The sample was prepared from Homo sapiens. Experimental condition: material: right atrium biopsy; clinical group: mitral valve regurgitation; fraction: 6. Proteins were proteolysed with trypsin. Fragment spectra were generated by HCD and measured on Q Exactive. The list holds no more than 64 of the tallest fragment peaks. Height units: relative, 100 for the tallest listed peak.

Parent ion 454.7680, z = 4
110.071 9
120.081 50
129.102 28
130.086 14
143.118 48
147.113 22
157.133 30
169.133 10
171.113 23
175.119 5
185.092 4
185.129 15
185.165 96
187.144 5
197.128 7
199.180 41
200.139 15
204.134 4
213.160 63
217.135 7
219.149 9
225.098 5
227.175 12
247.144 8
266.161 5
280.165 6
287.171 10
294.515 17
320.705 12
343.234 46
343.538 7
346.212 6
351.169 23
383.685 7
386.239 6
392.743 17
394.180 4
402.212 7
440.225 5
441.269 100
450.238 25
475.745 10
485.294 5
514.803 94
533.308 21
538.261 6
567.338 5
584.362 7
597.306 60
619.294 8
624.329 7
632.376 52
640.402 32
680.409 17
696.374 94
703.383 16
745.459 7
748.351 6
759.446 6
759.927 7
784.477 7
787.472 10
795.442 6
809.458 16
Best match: LLALSHEHKFPTVPVK - 90%
Chemical formula: C86H138N22O21
Calculated mass: 1815.0407 Da
Error: +1.2 ppm
Intensity explained: 23%
From protein: Myomesin-1 (MYOM1, P52179)
Protein positions: 1232-1247
Protein's organism: Homo sapiens
Observed mass: 1815.043 Da
Residues the ladder does not order: S5-K9, P11-V13, P14-V15
What each peak is:
110.071 9 Imm-H
120.081 50 Imm-F
129.102 28 y1-H2O
130.086 14 y1-NH3
143.118 48 ?
147.113 22 y1
157.133 30 ?
169.133 10 ?
171.113 23 ?
175.119 5 ?
185.092 4 ?
185.129 15 ?
185.165 96 ?
187.144 5 ?
197.128 7 ?
199.180 41 a2
200.139 15 ?
204.134 4 ?
213.160 63 ?
217.135 7 ?
219.149 9 ?
225.098 5 ?
227.175 12 b2
247.144 8 ?
266.161 5 ?
280.165 6 ?
287.171 10 ?
294.515 17 ?
320.705 12 y6^2+
343.234 46 y3
343.538 7 ?
346.212 6 ?
351.169 23 ?
383.685 7 ?
386.239 6 ?
392.743 17 ?
394.180 4 ?
402.212 7 ?
440.225 5 ?
441.269 100 ?
450.238 25 ?
475.745 10 ?
485.294 5 ?
514.803 94 ?
533.308 21 ?
538.261 6 ?
567.338 5 ?
584.362 7 ?
597.306 60 ?
619.294 8 ?
624.329 7 ?
632.376 52 ?
640.402 32 y6
680.409 17 ?
696.374 94 ?
703.383 16 y12^2+
745.459 7 ?
748.351 6 ?
759.446 6 ?
759.927 7 y13^2+
784.477 7 ?
787.472 10 y7
795.442 6 y14^2+
809.458 16 ?